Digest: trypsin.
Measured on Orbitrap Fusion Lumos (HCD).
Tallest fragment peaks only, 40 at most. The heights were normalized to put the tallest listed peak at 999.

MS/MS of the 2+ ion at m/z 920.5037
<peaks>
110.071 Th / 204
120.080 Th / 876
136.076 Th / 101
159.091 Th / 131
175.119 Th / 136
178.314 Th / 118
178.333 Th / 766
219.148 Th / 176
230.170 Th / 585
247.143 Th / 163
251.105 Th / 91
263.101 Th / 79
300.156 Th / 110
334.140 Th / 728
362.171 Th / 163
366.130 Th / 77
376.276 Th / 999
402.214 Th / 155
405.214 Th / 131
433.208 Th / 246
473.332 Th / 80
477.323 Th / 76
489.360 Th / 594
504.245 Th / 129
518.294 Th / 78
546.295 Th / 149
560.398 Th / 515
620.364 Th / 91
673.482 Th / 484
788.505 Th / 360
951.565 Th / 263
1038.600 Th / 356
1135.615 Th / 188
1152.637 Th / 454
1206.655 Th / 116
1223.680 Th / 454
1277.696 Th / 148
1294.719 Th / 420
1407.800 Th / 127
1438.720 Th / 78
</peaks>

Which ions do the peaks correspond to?
120.080 imm(F)
136.076 imm(Y)
219.148 int FV-CO
230.170 tag ion
247.143 int FV
251.105 int SY
263.101 int DF
300.156 int DLA
334.140 b3
362.171 int DFV
366.130 int SYD
376.276 y1
405.214 a4
433.208 b4
489.360 y2
518.294 a5
546.295 b5
560.398 y3
673.482 y4
788.505 y5
951.565 y6
1038.600 y7
1135.615 y8-NH3
1152.637 y8
1206.655 y9-NH3
1223.680 y9
1277.696 y10-NH3
1294.719 y10
1407.800 y11

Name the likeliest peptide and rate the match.
ADFVLAANSYDLAIK[TMT6plex]
Match confidence: very high